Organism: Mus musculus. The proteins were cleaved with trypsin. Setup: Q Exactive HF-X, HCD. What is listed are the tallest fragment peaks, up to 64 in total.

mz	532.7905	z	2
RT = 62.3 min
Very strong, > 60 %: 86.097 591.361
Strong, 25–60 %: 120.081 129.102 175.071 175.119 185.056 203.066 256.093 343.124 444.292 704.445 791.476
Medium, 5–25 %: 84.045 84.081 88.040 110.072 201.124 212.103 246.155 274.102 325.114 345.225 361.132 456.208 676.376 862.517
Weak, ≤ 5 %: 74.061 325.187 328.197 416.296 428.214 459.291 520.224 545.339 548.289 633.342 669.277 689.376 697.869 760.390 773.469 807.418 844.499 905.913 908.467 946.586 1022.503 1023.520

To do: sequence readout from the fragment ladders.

Converting the precursor at m/z 532.7905 (2+) to neutral mass gives 1063.566 Da.

y fragments, read from the C-terminus, starting with one water and one proton (19.018):
y1 175.119: +156.101 = R
y2 246.155: +71.036 = A
y3 345.225: +99.070 = V
y4 444.292: +99.067 = V
y5 591.361: +147.069 = F
y6 704.445: +113.084 = L/I
y7 791.476: +87.031 = S
y8 862.517: +71.041 = A
Remainder from the last y ion to MH+: 202.06 = tentatively D + S, order unknown

b series, read from the N-terminus, beginning at a proton (1.007):
b2 203.066: +202.059 = tentatively A + M, or C + V, or D + S, order unknown
b3 274.102: +71.036 = A
b4 361.132: +87.030 = S

That gives [gap 202.059]ASLFVVAR; these steps do not settle the rest. Read L as L or I.

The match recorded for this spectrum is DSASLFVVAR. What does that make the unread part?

- DS: calculated 202.059, observed 202.059
The peptide's calculated mass is 1063.566 Da.

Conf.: 99%
Assigned peaks: 86.097 immonium L/I; 88.040 a1; 120.081 immonium F; 175.071 a2; 175.119 y1; 185.056 b2-H2O; 201.124 int. SL; 203.066 b2; 246.155 y2; 256.093 b3-H2O; 274.102 b3; 328.197 y3-NH3; 343.124 b4-H2O; 345.225 y3; 361.132 b4; 444.292 y4; 456.208 b5-H2O; 591.361 y5; 704.445 y6; 773.469 y7-H2O; 791.476 y7; 844.499 y8-H2O; 862.517 y8
Probable second peptide in the scan: GAGHTNMPNLLNTMMELRK [z=4] - 416.296 y3; 545.339 y4; 669.277 b7; 676.376 y5; 807.418 y6; 908.467 y7